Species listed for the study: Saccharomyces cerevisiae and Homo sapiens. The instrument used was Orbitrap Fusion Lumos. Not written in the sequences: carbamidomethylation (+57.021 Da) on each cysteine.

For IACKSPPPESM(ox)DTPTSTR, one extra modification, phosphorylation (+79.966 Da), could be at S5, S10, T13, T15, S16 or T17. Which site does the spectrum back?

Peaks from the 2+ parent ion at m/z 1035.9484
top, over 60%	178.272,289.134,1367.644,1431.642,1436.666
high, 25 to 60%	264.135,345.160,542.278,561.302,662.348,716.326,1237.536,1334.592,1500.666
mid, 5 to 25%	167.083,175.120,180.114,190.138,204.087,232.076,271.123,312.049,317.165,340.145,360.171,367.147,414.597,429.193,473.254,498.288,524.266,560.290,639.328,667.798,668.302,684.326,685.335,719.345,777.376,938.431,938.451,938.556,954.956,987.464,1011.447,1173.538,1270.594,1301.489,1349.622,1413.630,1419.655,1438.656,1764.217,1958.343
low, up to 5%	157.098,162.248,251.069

Supporting ion data: y13²⁺ at 716.326, y11 at 1237.536 and y13 at 1431.642. Fit: S5, not S10. The ion evidence from y6 at 662.348, y13²⁺ at 716.326 and y13 at 1431.642 matches a modified S5 and not a modification on T13. It is S5, and not T15, that fits y6 at 662.348, y13²⁺ at 716.326 and y13 at 1431.642. Site: S5. Peptide: IACKS(ph)PPPESM(ox)DTPTSTR.

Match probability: 99%
Peak labels: [(175.120, "y1"), (232.076, "int(AC)"), (289.134, "int(CK)"), (317.165, "a3"), (345.160, "b3"), (360.171, "int(ACK)"), (473.254, "b4"), (542.278, "b5-H3PO4"), (561.302, "y5"), (639.328, "b6-H3PO4"), (662.348, "y6"), (667.798, "y12²⁺"), (668.302, "y12²⁺ 13C"), (684.326, "y13-CH4SO²⁺"), (716.326, "y13²⁺"), (777.376, "y7"), (1011.447, "y9"), (1173.538, "y11-CH4SO"), (1237.536, "y11"), (1270.594, "y12-CH4SO"), (1334.592, "y12"), (1367.644, "y13-CH4SO"), (1413.630, "y13-H2O"), (1431.642, "y13"), (1500.666, "y14-H3PO4")]